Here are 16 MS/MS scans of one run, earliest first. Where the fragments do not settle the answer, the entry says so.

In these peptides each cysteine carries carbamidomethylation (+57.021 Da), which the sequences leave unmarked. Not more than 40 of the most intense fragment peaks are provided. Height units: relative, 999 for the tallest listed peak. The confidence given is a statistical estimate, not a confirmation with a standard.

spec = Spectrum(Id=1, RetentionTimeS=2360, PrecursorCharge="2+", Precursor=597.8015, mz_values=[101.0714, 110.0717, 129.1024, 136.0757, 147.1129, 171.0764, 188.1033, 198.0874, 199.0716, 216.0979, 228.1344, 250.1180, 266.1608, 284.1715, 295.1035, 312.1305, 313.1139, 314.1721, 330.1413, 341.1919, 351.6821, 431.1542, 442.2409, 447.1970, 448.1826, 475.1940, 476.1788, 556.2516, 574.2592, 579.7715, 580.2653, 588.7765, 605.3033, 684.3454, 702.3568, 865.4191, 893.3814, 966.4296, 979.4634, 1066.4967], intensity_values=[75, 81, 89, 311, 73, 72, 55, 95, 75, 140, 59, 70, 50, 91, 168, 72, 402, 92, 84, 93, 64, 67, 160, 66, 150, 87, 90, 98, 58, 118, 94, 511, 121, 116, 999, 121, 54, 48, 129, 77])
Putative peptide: NGTDEKLFNR via the M+1 peak
Certainty: 0.45
Close rivals: NTGDEKLFNR via the M+1 peak (0.15)
Annotated peaks for the first candidate: [(588.7765, "precursor-NH3^2+")]

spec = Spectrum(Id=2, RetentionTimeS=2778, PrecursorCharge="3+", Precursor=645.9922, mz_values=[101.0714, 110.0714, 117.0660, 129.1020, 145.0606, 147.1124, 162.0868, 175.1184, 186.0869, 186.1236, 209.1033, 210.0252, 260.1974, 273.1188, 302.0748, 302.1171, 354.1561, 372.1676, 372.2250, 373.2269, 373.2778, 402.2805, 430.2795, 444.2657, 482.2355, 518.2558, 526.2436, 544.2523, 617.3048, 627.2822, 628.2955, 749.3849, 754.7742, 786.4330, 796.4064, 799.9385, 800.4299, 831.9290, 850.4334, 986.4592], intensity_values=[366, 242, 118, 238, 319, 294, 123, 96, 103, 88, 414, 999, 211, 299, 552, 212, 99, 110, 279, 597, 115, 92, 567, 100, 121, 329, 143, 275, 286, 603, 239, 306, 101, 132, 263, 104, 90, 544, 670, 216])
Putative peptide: SGQASRPTSNVTNM(ox)DILK via the M+1 peak
Certainty: 0.99
Monoisotopic mass: 1933.9527 Da
Protein's organism: Liquorilactobacillus hordei
Annotated peaks: [(147.1124, "y(1)"), (260.1974, "y(2)"), (373.2778, "y(3)"), (749.3849, "y(6)"), (850.4334, "y(7)"), (796.4064, "y(14)^2+"), (831.9290, "y(15)^2+"), (145.0606, "b(2)"), (273.1188, "b(3)"), (986.4592, "b(10)"), (129.1020, "y(1)-H2O"), (786.4330, "y(7)-CH4SO"), (617.3048, "y(11)-H2O^2+"), (117.0660, "a(2)"), (101.0714, "imm. Q")]

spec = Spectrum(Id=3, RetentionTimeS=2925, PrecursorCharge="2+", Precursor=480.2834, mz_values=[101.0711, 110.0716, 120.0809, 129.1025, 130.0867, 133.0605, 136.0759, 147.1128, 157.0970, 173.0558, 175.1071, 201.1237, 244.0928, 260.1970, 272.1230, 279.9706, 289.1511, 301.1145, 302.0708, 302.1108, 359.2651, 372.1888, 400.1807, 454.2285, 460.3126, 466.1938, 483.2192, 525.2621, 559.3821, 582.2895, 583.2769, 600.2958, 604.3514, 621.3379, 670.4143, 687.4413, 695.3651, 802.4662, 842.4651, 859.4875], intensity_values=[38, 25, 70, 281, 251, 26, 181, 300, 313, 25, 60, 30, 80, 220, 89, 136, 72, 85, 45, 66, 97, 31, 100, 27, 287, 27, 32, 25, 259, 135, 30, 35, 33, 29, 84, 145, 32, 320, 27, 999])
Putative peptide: VGDQVTVLK via the M+1 peak
Certainty: 0.99
Monoisotopic mass: 957.5495 Da
Annotated peaks: [(147.1128, "y(1)"), (260.1970, "y(2)"), (359.2651, "y(3)"), (460.3126, "y(4)"), (559.3821, "y(5)"), (687.4413, "y(6)"), (802.4662, "y(7)"), (859.4875, "y(8)"), (157.0970, "b(2)"), (272.1230, "b(3)"), (400.1807, "b(4)"), (600.2958, "b(6)"), (130.0867, "y(1)-NH3"), (670.4143, "y(6)-NH3"), (842.4651, "y(8)-NH3"), (582.2895, "b(6)-H2O"), (583.2769, "b(6)-NH3"), (129.1025, "a(2)"), (372.1888, "a(4)"), (173.0558, "int. GD"), (201.1237, "int. VT"), (244.0928, "int. DQ"), (301.1145, "int. GDQ"), (101.0711, "imm. Q")]

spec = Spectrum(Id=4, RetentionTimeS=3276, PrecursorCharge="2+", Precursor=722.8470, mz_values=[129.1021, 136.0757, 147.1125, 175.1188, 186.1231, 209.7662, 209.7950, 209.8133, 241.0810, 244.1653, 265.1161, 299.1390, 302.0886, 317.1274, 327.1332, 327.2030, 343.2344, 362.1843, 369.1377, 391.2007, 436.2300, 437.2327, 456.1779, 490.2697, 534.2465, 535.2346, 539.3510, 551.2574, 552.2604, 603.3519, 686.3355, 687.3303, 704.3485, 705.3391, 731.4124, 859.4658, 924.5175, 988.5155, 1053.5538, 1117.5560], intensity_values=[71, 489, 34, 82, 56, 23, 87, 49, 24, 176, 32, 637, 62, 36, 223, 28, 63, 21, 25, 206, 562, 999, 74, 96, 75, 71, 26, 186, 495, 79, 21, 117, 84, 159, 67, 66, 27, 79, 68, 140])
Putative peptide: YYEEQQLVM(ox)PK via the M+1 peak
Certainty: 0.99
Monoisotopic mass: 1442.6752 Da
Protein's organism: Liquorilactobacillus hordei
Annotated peaks: [(147.1125, "y(1)"), (244.1653, "y(2)"), (391.2007, "y(3)"), (490.2697, "y(4)"), (603.3519, "y(5)"), (731.4124, "y(6)"), (859.4658, "y(7)"), (988.5155, "y(8)"), (1117.5560, "y(9)"), (327.1332, "b(2)"), (456.1779, "b(3)"), (129.1021, "y(1)-H2O"), (327.2030, "y(3)-CH4SO"), (539.3510, "y(5)-CH4SO"), (924.5175, "y(8)-CH4SO"), (1053.5538, "y(9)-CH4SO"), (299.1390, "a(2)"), (136.0757, "imm. Y")]

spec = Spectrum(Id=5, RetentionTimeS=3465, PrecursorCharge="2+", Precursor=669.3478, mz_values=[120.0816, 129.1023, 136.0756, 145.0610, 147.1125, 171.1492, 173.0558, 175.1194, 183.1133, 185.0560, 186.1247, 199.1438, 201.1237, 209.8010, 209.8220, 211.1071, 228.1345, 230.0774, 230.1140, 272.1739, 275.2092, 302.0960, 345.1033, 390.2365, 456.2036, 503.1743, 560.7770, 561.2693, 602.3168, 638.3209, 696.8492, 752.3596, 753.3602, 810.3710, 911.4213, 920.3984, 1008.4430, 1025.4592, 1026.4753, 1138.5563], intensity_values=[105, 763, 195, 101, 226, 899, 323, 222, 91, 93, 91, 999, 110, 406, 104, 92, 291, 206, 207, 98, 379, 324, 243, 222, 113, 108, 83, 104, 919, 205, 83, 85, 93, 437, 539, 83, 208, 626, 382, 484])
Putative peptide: VVINTGDNFTTR via the M+1 peak
Certainty: 0.99
Monoisotopic mass: 1335.6783 Da
Protein's organism: Liquorilactobacillus hordei
Annotated peaks: [(175.1194, "y(1)"), (638.3209, "y(5)"), (753.3602, "y(6)"), (810.3710, "y(7)"), (911.4213, "y(8)"), (1025.4592, "y(9)"), (1138.5563, "y(10)"), (199.1438, "b(2)"), (1008.4430, "y(9)-NH3"), (560.7770, "y(10)-H2O^2+"), (561.2693, "y(10)-NH3^2+"), (171.1492, "a(2)"), (145.0610, "int. GD-CO"), (173.0558, "int. GD"), (228.1345, "int. IN"), (230.0774, "int. DN"), (120.0816, "imm. F")]

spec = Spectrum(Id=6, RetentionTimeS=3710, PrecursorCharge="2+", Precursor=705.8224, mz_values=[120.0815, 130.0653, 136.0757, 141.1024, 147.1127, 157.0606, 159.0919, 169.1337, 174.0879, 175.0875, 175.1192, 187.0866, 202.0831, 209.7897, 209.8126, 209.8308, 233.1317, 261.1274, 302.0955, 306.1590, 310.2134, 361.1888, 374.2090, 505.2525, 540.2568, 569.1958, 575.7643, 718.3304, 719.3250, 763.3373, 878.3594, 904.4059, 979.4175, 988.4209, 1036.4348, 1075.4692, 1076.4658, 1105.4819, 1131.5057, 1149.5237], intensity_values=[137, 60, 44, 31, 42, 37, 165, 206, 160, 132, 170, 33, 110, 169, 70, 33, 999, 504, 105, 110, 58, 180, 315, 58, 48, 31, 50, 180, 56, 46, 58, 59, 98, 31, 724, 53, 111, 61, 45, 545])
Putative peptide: M(ox)IIGTDEESGWR via the M+1 peak
Certainty: 0.99
Monoisotopic mass: 1408.6293 Da
Protein's organism: Liquorilactobacillus hordei
Annotated peaks: [(175.1192, "y(1)"), (505.2525, "y(4)"), (763.3373, "y(6)"), (878.3594, "y(7)"), (979.4175, "y(8)"), (1036.4348, "y(9)"), (1149.5237, "y(10)"), (261.1274, "b(2)"), (374.2090, "b(3)"), (1131.5057, "y(10)-H2O"), (310.2134, "b(3)-CH4SO"), (233.1317, "a(2)"), (159.0919, "imm. W")]

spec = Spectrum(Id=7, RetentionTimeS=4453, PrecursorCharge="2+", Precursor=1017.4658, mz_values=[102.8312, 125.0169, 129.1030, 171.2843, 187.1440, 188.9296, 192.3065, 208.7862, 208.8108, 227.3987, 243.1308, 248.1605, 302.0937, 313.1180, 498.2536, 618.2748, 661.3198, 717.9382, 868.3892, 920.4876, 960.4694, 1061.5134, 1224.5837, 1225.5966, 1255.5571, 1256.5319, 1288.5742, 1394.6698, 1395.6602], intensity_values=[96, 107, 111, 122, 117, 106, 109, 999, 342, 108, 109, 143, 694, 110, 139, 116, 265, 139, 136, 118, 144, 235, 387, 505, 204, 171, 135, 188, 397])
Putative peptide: SSTM(ox)NTGLYTAEVYSYTK via the M+2 peak
Certainty: 0.90
Monoisotopic mass: 2030.9143 Da
Protein's organism: Liquorilactobacillus hordei
Annotated peaks: [(248.1605, "y(2)"), (498.2536, "y(4)"), (661.3198, "y(5)"), (960.4694, "y(8)"), (1061.5134, "y(9)"), (1224.5837, "y(10)"), (1394.6698, "y(12)"), (129.1030, "y(1)-H2O"), (1225.5966, "y(10) iso1")]

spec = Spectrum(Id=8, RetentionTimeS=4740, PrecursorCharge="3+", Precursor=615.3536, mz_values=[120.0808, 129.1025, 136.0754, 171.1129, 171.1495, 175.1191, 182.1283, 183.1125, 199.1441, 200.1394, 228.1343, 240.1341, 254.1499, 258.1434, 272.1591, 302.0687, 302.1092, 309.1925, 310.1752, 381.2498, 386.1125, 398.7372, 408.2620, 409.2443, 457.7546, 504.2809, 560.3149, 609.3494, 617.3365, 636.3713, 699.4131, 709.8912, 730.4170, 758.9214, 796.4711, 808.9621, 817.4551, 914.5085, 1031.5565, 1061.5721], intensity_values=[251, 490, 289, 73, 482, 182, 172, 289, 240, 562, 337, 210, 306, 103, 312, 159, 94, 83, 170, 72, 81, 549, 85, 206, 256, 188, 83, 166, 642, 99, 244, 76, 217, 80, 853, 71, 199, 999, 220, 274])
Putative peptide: QVVVVEKFPSIGGNTIR via the M+1 peak
Certainty: 0.99
Monoisotopic mass: 1842.0363 Da
Protein's organism: Liquorilactobacillus hordei
Annotated peaks: [(175.1191, "y(1)"), (560.3149, "y(5)"), (617.3365, "y(6)"), (730.4170, "y(7)"), (817.4551, "y(8)"), (914.5085, "y(9)"), (457.7546, "y(9)^2+"), (1061.5721, "y(10)"), (758.9214, "y(14)^2+"), (228.1343, "b(2)"), (309.1925, "b(3)-H2O"), (310.1752, "b(3)-NH3"), (408.2620, "b(4)-H2O"), (409.2443, "b(4)-NH3"), (636.3713, "b(6)-H2O"), (200.1394, "a(2)"), (609.3494, "precursor-NH3^3+"), (171.1129, "int. IG"), (171.1495, "int. VV-CO"), (199.1441, "int. VV"), (240.1341, "int. EK-H2O"), (258.1434, "int. EK"), (504.2809, "int. VEKF"), (120.0808, "imm. F")]

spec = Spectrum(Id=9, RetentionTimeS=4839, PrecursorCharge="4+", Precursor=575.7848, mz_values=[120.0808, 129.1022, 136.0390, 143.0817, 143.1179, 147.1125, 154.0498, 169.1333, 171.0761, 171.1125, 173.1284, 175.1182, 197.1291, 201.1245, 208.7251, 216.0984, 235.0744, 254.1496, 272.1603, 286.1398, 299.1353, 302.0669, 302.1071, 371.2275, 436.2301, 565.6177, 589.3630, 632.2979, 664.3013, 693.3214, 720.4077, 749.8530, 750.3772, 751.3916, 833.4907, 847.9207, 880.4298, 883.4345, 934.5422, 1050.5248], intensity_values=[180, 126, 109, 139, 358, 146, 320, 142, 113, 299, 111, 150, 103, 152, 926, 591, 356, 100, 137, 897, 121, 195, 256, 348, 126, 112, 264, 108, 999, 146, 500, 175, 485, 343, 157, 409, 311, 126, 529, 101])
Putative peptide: SM(ox)GITVPVIMHLDHGNYEAAK via the M+1 peak
Certainty: 0.80
Annotated peaks: [(147.1125, "y(1)"), (693.3214, "y(12)^2+"), (749.8530, "y(13)^2+"), (847.9207, "y(15)^2+"), (565.6177, "y(15)^3+"), (235.0744, "b(2)"), (129.1022, "y(1)-H2O"), (201.1245, "y(2)-NH3"), (272.1603, "y(3)-NH3"), (171.0761, "b(2)-CH4SO")]

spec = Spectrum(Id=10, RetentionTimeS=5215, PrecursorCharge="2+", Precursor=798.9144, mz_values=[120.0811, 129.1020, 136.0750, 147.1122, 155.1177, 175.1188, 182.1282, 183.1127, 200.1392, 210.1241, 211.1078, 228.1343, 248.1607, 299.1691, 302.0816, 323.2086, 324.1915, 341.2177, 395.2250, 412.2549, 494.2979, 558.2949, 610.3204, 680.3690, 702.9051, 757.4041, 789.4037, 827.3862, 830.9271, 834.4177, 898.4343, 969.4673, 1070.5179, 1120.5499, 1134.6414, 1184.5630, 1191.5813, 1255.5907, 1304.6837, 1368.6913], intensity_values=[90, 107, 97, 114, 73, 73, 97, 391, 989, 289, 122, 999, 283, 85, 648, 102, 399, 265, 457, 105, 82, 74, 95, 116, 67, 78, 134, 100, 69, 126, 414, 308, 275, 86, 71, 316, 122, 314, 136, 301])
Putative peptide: QVIANTAAM(ox)ADVFTK via the M+1 peak
Certainty: 0.99
Monoisotopic mass: 1594.8025 Da
Protein's organism: Liquorilactobacillus hordei
Annotated peaks: [(147.1122, "y(1)"), (248.1607, "y(2)"), (395.2250, "y(3)"), (494.2979, "y(4)"), (680.3690, "y(6)"), (827.3862, "y(7)"), (898.4343, "y(8)"), (969.4673, "y(9)"), (1070.5179, "y(10)"), (1184.5630, "y(11)"), (1255.5907, "y(12)"), (1368.6913, "y(13)"), (228.1343, "b(2)"), (341.2177, "b(3)"), (412.2549, "b(4)"), (129.1020, "y(1)-H2O"), (1304.6837, "y(13)-CH4SO"), (210.1241, "b(2)-H2O"), (211.1078, "b(2)-NH3"), (323.2086, "b(3)-H2O"), (324.1915, "b(3)-NH3"), (610.3204, "b(6)-NH3"), (200.1392, "a(2)"), (789.4037, "precursor-H2O^2+"), (299.1691, "int. IAN"), (120.0811, "imm. F")]

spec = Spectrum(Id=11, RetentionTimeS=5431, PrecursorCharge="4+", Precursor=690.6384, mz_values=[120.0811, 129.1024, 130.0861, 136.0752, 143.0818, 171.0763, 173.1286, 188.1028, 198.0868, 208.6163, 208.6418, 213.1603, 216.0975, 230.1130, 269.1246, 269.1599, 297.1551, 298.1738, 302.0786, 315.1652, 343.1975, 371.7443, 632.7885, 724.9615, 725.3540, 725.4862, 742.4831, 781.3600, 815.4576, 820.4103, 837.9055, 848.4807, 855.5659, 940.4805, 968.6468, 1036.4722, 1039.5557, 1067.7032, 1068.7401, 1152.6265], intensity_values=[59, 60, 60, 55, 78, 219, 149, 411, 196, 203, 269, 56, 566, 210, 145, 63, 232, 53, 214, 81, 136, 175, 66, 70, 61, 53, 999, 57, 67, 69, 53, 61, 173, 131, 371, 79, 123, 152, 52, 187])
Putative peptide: NTVTNNGEFHPVPGNIVLIPLKGTVK via the M+1 peak
Certainty: 0.80
Close rivals: NTVTNN(deam)GEFHPVPGNIVLIPLKGTVK (0.05)
Protein's organism: Liquorilactobacillus nagelii
Annotated peaks for the first candidate: [(742.4831, "y(7)"), (371.7443, "y(7)^2+"), (855.5659, "y(8)"), (968.6468, "y(9)"), (724.9615, "y(14)^2+"), (815.4576, "y(23)^3+"), (848.4807, "y(24)^3+"), (216.0975, "b(2)"), (315.1652, "b(3)"), (129.1024, "y(1)-H2O"), (130.0861, "y(1)-NH3"), (198.0868, "b(2)-H2O"), (297.1551, "b(3)-H2O"), (781.3600, "b(15)-NH3^2+"), (188.1028, "a(2)"), (213.1603, "int. IV"), (269.1246, "int. PGN"), (120.0811, "imm. F")]

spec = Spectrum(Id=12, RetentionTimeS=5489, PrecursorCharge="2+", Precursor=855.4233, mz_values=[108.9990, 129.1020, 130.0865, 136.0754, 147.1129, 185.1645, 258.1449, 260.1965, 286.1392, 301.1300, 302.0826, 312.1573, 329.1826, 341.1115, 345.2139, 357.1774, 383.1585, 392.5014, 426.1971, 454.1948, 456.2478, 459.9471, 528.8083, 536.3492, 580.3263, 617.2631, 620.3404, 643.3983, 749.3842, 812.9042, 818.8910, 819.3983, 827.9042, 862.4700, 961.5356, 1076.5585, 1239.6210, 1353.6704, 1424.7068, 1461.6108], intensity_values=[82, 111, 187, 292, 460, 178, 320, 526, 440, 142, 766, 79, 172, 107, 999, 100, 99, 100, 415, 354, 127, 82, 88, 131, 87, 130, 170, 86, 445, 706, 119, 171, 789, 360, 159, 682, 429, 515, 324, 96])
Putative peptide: N(deam)GIANYDVIEFQPTK
Certainty: 0.90
Monoisotopic mass: 1708.8308 Da
Precursor error: +0.7 ppm
Protein's organism: Liquorilactobacillus hordei
Annotated peaks: [(147.1129, "y(1)"), (345.2139, "y(3)"), (620.3404, "y(5)"), (749.3842, "y(6)"), (862.4700, "y(7)"), (961.5356, "y(8)"), (1076.5585, "y(9)"), (1239.6210, "y(10)"), (1353.6704, "y(11)"), (1424.7068, "y(12)"), (286.1392, "b(3)"), (357.1774, "b(4)"), (129.1020, "y(1)-H2O"), (130.0865, "y(1)-NH3"), (456.2478, "y(4)-NH3"), (454.1948, "b(5)-NH3"), (617.2631, "b(6)-NH3"), (258.1449, "a(3)"), (329.1826, "a(4)"), (136.0754, "imm. Y")]

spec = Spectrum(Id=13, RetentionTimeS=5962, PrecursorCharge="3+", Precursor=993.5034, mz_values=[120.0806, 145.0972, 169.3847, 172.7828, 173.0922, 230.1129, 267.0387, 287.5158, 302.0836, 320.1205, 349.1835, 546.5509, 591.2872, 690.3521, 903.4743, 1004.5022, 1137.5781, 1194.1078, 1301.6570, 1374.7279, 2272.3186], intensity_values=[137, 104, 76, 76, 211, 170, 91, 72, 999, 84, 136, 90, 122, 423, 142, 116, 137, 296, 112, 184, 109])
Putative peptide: TAGFDVIDLEAAREN(deam)GLTVTNVPAYSPR via the M+1 peak
Certainty: 0.90
Monoisotopic mass: 2976.4829 Da
Protein's organism: Liquorilactobacillus hordei
Annotated peaks: [(690.3521, "y(6)"), (903.4743, "y(8)"), (1004.5022, "y(9)"), (1374.7279, "y(13)"), (1137.5781, "y(21)^2+"), (1194.1078, "y(22)^2+"), (173.0922, "b(2)"), (230.1129, "b(3)"), (591.2872, "b(6)"), (1301.6570, "b(25)-NH3^2+"), (145.0972, "a(2)"), (320.1205, "int. GFD"), (120.0806, "imm. F")]

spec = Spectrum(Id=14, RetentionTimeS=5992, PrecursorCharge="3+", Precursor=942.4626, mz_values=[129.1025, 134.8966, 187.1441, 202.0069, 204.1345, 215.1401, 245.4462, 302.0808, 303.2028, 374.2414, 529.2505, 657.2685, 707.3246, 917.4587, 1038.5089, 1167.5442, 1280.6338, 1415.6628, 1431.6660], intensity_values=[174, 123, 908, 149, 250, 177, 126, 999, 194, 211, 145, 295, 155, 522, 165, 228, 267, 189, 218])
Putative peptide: TIEQMLNHAEIIDNGDIDADEIAVGK via the M+1 peak
Certainty: 0.90
Monoisotopic mass: 2823.3597 Da
Protein's organism: Liquorilactobacillus hordei
Annotated peaks: [(204.1345, "y(2)"), (303.2028, "y(3)"), (374.2414, "y(4)"), (917.4587, "y(9)"), (1431.6660, "y(14)"), (215.1401, "b(2)"), (1038.5089, "b(9)"), (1167.5442, "b(10)"), (1280.6338, "b(11)"), (129.1025, "y(1)-H2O"), (707.3246, "y(14)-H2O^2+"), (187.1441, "a(2)")]

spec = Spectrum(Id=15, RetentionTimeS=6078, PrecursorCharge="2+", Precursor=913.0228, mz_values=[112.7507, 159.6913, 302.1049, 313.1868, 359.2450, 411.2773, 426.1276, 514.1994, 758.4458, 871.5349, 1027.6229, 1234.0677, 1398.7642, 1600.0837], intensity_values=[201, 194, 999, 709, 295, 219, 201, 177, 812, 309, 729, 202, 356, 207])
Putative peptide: LAQLGNEAGVIGAASLALR via the M+1 peak
Certainty: 0.90
Monoisotopic mass: 1823.0265 Da
Protein's organism: Liquorilactobacillus hordei
Annotated peaks: [(758.4458, "y(8)"), (871.5349, "y(9)"), (1027.6229, "y(11)"), (1398.7642, "y(15)"), (313.1868, "b(3)")]

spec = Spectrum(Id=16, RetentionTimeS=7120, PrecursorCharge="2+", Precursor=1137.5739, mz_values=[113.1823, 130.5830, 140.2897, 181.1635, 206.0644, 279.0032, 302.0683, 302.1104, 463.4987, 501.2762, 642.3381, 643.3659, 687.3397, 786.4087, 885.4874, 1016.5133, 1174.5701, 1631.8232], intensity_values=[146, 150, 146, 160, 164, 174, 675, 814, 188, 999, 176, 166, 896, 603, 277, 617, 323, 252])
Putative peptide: LVESNVLDEVSAMVVGEPTAGR via the M+2 peak
Certainty: 0.70
Close rivals: LVESN(deam)VLDEVSAMVVGEPTAGR via the M+1 peak (0.20)
Protein's organism: Liquorilactobacillus hordei
Annotated peaks for the first candidate: [(501.2762, "y(5)"), (687.3397, "y(7)"), (786.4087, "y(8)"), (885.4874, "y(9)"), (1016.5133, "y(10)"), (1174.5701, "y(12)"), (642.3381, "b(6)")]

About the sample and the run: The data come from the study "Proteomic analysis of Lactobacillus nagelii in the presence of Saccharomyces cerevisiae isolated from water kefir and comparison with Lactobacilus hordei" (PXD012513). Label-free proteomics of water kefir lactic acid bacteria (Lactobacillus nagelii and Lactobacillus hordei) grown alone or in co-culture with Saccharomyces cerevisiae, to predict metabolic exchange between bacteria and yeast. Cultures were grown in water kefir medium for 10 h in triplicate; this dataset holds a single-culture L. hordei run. Recorded for this sample: organism: Liquorilactobacillus hordei; strain: TMW 1.1822; material: whole culture cells; treatment: none (single culture); time: 10 hour; medium: water kefir medium. Protein cleavage by trypsin. Spectra from Q Exactive HF, fragmentation method HCD.